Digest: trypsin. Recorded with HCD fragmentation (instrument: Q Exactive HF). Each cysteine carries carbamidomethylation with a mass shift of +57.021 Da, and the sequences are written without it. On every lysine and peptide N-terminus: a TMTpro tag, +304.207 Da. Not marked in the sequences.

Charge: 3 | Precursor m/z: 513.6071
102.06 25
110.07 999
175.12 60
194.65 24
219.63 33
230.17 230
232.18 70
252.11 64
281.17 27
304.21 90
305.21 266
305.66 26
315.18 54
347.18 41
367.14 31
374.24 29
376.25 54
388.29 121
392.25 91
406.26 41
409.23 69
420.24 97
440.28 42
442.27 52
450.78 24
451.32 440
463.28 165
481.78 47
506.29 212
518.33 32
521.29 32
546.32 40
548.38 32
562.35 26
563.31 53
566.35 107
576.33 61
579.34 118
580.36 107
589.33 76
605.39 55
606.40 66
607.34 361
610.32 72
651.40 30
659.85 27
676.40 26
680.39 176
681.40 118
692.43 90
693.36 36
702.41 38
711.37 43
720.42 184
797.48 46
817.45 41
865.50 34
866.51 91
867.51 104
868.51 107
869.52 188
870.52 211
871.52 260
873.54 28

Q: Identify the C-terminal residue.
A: Lysine (K).

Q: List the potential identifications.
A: TGM[Oxidation]TM[Oxidation]TEK (0.99)

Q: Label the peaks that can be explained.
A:
* 451.32 = y(1)+
* 580.36 = y(2)+
* 681.40 = y(3)+
* 406.26 = b(1)+
* 463.28 = b(2)+
* 610.32 = b(3)+
* 711.37 = b(4)+
* 562.35 = y(2)-H2O+
* 865.50 = y(5)-CH4SO+
* 546.32 = b(3)-CH4SO+
* 693.36 = b(4)-H2O+
* 102.06 = imm. E
* 305.21 = cleaved tag
Likely also present: SNTLHNDK, charge 3, m/z 512.96; its peaks: b(2)+ 506.29, y(2)+ 566.35, b(3)+ 607.34, y(3)+ 680.39, b(4)+ 720.42, y(4)+ 817.45